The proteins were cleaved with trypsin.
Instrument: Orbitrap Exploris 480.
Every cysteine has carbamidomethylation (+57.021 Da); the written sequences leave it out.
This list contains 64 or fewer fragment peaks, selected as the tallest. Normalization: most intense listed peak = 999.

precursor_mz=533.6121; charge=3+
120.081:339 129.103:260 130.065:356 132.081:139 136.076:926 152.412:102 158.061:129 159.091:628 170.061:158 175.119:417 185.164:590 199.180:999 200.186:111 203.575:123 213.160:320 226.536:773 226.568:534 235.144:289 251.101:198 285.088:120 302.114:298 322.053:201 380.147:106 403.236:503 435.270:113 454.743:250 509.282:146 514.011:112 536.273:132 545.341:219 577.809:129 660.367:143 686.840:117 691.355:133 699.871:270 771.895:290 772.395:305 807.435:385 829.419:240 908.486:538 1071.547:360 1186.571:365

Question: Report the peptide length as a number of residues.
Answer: A total of 12 residues.

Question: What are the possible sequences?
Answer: LLWDYTFDEKLR [99%]

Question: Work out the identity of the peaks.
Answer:
| m/z | ion |
|---|---|
| 175.119 | y1 |
| 545.341 | y4 |
| 660.367 | y5 |
| 807.435 | y6 |
| 908.486 | y7 |
| 454.743 | y7^2 |
| 1071.547 | y8 |
| 536.273 | y8^2 |
| 1186.571 | y9 |
| 199.180 | a2 |
| 302.114 | internal WD |
| 380.147 | internal DYT |
| 120.081 | imm F |
| 136.076 | imm Y |
| 159.091 | imm W |
| 200.186 | a2+i |

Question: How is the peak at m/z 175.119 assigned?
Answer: m/z 175.119 = y1; the last residue (R), charge 1+.

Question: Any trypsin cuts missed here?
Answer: Missed after K10; count 1.